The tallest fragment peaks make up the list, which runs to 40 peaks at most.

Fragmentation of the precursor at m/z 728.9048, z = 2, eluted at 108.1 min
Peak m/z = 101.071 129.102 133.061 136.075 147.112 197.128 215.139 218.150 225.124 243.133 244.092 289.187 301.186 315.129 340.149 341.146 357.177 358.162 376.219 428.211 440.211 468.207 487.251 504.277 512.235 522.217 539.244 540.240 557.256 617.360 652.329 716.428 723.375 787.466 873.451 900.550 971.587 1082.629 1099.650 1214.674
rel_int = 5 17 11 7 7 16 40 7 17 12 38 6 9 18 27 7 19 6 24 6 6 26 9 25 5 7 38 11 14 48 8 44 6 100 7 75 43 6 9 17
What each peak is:
- Q immonium, 101.071
- y1-H2O, 129.102
- y1, 147.112
- a2, 215.139
- y2, 218.150
- b2-H2O, 225.124
- b2, 243.133
- int DQ, 244.092
- y3, 289.187
- int DQA, 315.129
- b3-H2O, 340.149
- int LDQ, 357.177
- b3, 358.162
- y4, 376.219
- int LDQA, 428.211
- b4-H2O, 468.207
- y5-NH3, 487.251
- y5, 504.277
- b5-H2O, 539.244
- b5, 557.256
- y6, 617.360
- b6-H2O, 652.329
- y7, 716.428
- y8, 787.466
- y9, 900.550
- y10, 971.587
- y11-NH3, 1082.629
- y11, 1099.650
- y12, 1214.674
Ranked matches:
1. ELDQALAVIQSAAK (very high)
PTMs: none; Calculated mass: 1455.7933 Da; Intensity explained: 89%; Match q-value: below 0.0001; Species: Bacillus atrophaeus; Observed mass: 1455.795 Da; Residues whose order the peaks leave open: E1-L2

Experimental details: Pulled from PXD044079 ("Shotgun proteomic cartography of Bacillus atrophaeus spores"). Organism of origin: Bacillus atrophaeus ATCC 9372. Sample details: strain: ATCC 9372; material: spores; extract: SDS-PAGE single band, trypsin digest. Proteolysis was carried out with trypsin. The measurements were made on Q Exactive HF.